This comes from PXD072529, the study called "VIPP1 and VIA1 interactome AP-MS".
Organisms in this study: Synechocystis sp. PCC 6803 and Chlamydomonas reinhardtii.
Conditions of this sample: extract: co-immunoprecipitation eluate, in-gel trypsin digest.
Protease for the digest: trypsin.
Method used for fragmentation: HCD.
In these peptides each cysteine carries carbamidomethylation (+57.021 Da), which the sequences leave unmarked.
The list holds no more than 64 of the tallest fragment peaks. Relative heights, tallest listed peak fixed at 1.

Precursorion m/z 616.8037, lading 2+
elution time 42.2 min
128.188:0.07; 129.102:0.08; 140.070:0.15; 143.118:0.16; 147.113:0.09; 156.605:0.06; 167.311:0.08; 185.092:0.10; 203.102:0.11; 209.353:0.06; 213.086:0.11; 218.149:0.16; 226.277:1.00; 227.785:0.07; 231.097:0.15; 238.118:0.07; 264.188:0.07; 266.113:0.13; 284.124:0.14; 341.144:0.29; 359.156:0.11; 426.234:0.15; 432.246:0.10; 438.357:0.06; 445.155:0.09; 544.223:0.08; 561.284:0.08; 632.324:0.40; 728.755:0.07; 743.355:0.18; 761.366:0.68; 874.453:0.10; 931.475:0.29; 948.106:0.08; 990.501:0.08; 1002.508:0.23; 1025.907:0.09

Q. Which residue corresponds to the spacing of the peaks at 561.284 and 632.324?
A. The gap comes to 71.040. The residue that fits is alanine (A), residue mass 71.037.

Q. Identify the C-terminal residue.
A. K, that is, lysine.

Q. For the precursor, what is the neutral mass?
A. Result 1231.593 Da; calc: (m/z − 1.00728) × 2.

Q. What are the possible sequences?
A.
* ETAGIEAEDVAK (confidence 99%)

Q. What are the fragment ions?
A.
- 129.102: y(1)-H2O
- 147.113: y(1)
- 203.102: a(2)
- 213.086: b(2)-H2O
- 218.149: y(2)
- 231.097: b(2)
- 284.124: b(3)-H2O
- 341.144: b(4)-H2O
- 359.156: b(4)
- 432.246: y(4)
- 445.155: internal EAED
- 561.284: y(5)
- 632.324: y(6)
- 743.355: y(7)-H2O
- 761.366: y(7)
- 874.453: y(8)
- 931.475: y(9)
- 1002.508: y(10)